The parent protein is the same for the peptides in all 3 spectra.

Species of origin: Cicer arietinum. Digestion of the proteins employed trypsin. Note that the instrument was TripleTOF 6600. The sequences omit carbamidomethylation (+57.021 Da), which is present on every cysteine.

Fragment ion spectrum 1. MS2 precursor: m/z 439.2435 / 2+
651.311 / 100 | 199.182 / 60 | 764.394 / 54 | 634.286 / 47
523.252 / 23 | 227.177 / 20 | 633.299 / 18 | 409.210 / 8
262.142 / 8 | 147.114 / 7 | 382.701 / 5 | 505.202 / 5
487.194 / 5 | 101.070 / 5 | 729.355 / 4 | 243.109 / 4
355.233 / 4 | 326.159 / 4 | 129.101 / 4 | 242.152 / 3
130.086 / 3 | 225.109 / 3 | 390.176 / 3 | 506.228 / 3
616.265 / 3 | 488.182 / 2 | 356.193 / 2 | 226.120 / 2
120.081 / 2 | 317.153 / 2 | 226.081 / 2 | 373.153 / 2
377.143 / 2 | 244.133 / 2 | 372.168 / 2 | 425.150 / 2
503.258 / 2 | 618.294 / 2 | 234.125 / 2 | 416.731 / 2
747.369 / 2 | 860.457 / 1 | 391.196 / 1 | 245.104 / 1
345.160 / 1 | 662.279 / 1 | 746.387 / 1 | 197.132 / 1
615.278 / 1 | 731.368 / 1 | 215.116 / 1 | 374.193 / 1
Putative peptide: LLQNFDK
Reliability: 99%
Matched peaks: 101.070 = imm Q | 120.081 = imm F | 129.101 = y1-H2O | 130.086 = y1-NH3 | 147.114 = y1 | 199.182 = a2 | 215.116 = int. QN-CO | 227.177 = b2 | 242.152 = int. LQ | 243.109 = int. QN | 244.133 = y2-H2O | 262.142 = y2 | 317.153 = y5-H2O++ | 326.159 = y5++ | 355.233 = b3 | 356.193 = int. LQN | 374.193 = y6-NH3++ | 377.143 = int. NFD | 382.701 = y6++ | 390.176 = int. QNF | 391.196 = y3-H2O | 409.210 = y3 | 505.202 = int. QNFD | 506.228 = y4-NH3 | 523.252 = y4 | 633.299 = y5-H2O | 634.286 = y5-NH3 | 651.311 = y5 | 731.368 = b6 | 746.387 = y6-H2O | 747.369 = y6-NH3 | 764.394 = y6

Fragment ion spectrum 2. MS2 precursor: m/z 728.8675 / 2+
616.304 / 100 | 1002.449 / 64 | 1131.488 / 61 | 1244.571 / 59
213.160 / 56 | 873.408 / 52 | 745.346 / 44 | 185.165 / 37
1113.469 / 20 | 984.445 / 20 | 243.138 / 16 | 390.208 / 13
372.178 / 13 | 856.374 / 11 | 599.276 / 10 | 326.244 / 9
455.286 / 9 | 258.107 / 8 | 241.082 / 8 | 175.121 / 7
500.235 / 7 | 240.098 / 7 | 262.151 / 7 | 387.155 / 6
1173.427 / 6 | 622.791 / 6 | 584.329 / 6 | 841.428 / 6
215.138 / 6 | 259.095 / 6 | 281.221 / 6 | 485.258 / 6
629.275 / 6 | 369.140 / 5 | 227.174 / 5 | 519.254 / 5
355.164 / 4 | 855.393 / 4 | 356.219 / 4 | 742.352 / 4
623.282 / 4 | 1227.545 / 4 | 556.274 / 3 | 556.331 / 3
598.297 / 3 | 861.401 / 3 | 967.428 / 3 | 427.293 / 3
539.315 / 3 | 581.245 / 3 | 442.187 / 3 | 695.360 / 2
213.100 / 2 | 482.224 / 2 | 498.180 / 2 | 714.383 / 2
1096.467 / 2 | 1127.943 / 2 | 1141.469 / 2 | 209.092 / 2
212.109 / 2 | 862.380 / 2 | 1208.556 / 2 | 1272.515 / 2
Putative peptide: VLLEEQEPEQSR
Reliability: 99%
Matched peaks: 175.121 = y1 | 185.165 = a2 | 213.160 = b2 | 227.174 = int. LL | 240.098 = int. EQ-H2O | 258.107 = int. EQ | 262.151 = y2 | 326.244 = b3 | 355.164 = int. QEP | 356.219 = int. LLE | 372.178 = int. LEE | 390.208 = y3 | 427.293 = a4 | 455.286 = b4 | 485.258 = int. LLEE | 500.235 = int. LEEQ | 519.254 = y4 | 556.331 = a5 | 584.329 = b5 | 598.297 = y5-H2O | 599.276 = y5-NH3 | 616.304 = y5 | 622.791 = y10++ | 695.360 = b6-NH3 | 745.346 = y6 | 841.428 = b7 | 855.393 = y7-H2O | 856.374 = y7-NH3 | 873.408 = y7 | 984.445 = y8-H2O | 1002.449 = y8 | 1113.469 = y9-H2O | 1131.488 = y9 | 1227.545 = y10-NH3 | 1244.571 = y10

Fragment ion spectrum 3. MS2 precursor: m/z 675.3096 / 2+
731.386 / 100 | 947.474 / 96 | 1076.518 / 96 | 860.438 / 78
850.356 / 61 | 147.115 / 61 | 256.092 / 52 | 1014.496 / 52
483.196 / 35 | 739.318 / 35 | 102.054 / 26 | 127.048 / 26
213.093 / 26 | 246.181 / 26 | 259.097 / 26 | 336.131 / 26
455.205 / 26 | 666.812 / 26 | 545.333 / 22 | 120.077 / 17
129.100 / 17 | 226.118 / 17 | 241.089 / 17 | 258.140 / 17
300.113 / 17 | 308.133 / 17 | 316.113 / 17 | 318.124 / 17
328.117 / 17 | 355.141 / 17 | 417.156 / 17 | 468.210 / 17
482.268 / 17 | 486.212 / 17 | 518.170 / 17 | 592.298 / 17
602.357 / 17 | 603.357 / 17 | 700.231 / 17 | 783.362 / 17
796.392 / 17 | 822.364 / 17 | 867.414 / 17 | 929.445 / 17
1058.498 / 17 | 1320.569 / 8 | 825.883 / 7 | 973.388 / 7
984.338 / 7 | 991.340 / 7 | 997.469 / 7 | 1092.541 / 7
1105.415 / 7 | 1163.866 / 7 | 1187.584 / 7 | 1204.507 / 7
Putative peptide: GSEESEEGDAIVK
Reliability: 99%
Matched peaks: 127.048 = b2-H2O | 147.115 = y1 | 246.181 = y2 | 256.092 = b3-H2O | 545.333 = y5 | 602.357 = y6 | 731.386 = y7 | 860.438 = y8 | 929.445 = y9-H2O | 947.474 = y9 | 991.340 = b10 | 1058.498 = y10-H2O | 1076.518 = y10

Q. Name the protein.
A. Vicilin-like (LOC101510695, A0A1S2Y087).

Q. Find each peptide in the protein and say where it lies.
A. LLQNFDK (191-197), VLLEEQEPEQSR (331-342), GSEESEEGDAIVK (346-358).

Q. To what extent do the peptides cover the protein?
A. They account for 32 of the protein's 593 residues (5%).